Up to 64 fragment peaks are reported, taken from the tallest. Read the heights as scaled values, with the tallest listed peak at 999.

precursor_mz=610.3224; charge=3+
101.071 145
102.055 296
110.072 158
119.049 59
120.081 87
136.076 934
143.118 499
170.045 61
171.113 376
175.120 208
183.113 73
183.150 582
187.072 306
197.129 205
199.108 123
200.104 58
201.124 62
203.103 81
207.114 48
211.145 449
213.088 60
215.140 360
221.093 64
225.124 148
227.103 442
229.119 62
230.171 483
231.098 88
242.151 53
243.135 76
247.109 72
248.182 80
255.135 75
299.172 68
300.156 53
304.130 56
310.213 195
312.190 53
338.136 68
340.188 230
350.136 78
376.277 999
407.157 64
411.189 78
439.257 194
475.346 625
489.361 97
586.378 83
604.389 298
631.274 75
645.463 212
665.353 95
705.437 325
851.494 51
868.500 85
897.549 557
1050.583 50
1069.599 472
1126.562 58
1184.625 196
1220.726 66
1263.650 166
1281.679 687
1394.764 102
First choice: ELGEYGLQAYTEVK(tmt)
P(correct): 99%
Formula: C80[13C]4H130N17[15N]O27
Calculated monoisotopic mass: 1827.9457 Da
Error: -0.2 ppm
Bond coverage: 7 of 13
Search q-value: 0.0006
Peak assignments: Imm-Q at 101.07; a1 at 102.06; Imm-Y at 136.08; a2 at 215.14; b2-H2O at 225.12; intact tag at 230.17; b2 at 243.14; internal-GLQ at 299.17; b3 at 300.16; internal-GEY at 350.14; y1 at 376.28; internal-GEYG at 407.16; b4-H2O at 411.19; y2 at 475.35; y3-H2O at 586.38; y3 at 604.39; b6-H2O at 631.27; y4 at 705.44; y5 at 868.50

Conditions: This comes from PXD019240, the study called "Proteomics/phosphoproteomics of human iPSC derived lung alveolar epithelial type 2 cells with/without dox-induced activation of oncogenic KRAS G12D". Sampled organism(s): Homo sapiens. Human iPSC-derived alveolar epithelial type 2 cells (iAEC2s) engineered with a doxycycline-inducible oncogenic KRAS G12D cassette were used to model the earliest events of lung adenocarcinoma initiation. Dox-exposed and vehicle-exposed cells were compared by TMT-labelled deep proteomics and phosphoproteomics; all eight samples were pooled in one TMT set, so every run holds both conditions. Sample conditions: strain: iPSC line with NKX2-1 GFP and SFTPC tdTomato reporters; material: iPSC-derived alveolar epithelial type 2 cells; genotype: doxycycline-inducible KRAS G12D in AAVS1; extract: whole proteome; tmt mix: doxycycline vs vehicle. Proteins were digested with trypsin. Measured on Q Exactive HF-X. These are deconvoluted peaks, so an ion of higher charge, the precursor included, can appear at its 1+ m/z.